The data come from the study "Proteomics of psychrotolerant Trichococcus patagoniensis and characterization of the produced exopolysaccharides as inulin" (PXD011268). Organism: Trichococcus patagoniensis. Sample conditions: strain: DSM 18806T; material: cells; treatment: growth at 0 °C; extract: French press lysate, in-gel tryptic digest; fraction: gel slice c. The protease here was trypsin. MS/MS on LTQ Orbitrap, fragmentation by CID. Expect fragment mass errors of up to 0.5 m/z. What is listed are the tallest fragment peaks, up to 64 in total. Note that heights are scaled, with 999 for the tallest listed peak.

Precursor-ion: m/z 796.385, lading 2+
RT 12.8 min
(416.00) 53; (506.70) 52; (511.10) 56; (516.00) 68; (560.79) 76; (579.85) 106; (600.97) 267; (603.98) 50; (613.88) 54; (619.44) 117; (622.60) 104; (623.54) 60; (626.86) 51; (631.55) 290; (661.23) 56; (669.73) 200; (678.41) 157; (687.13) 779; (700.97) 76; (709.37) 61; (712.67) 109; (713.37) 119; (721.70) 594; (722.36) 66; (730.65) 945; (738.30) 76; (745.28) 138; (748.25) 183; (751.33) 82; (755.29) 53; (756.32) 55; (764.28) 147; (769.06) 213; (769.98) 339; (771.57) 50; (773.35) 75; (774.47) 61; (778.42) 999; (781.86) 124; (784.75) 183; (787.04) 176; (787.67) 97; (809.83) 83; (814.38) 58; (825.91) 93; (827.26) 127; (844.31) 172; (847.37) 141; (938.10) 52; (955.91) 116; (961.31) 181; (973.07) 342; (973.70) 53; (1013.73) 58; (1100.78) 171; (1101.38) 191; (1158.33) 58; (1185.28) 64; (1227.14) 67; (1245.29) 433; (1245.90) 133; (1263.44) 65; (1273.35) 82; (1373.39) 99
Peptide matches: {"AEQSSQNVEKGSQSI": 0.99}
Modifications: none; Molecular formula: C63H106N20O28; Share of listed intensity explained: 38%; Backbone bonds with an ion: 9 of 14; Protein: Glycerol-3-phosphate dehydrogenase [NAD(P)+] (gpsA, A0A2T5IME9); Protein positions: 334-348; Organism: Trichococcus patagoniensis; Observed mass: 1590.755 Da; Residues whose order the peaks leave open: A1-Q3, S4-Q6, G11-S12
Fragment annotation: 619.44 y6, 748.25 y7, 847.37 y8, 961.31 y9, 1263.44 y12, 745.28 b7, 844.31 b8, 973.07 b9, 1101.38 b10, 1245.29 b12, 1373.39 b13, 730.65 b14++, 827.26 b8-NH3, 579.85 b11++ or y11-H2O++, 687.13 b13++ or y13-H2O++